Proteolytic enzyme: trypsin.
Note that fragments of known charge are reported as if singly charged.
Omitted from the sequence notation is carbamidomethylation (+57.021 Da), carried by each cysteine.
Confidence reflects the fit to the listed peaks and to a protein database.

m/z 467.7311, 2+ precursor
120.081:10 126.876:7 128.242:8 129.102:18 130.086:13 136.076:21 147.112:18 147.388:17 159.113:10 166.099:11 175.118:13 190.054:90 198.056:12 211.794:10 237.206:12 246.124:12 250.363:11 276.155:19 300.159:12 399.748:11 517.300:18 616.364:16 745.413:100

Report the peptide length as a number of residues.
Number of residues: 8.

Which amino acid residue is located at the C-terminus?
Lysine, i.e. K.

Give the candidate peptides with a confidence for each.
- [Acetyl]-M[Oxidation]EVAAVEK | 0.99

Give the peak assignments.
{"y1-H2O": 129.102, "y1-NH3": 130.086, "y1": 147.112, "b1": 190.054, "y2": 276.155, "y5": 517.300, "y6": 616.364, "y7": 745.413}

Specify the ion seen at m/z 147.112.
The ion y1 gives the peak at m/z 147.112; it corresponds to the last residue (K), charge 1+.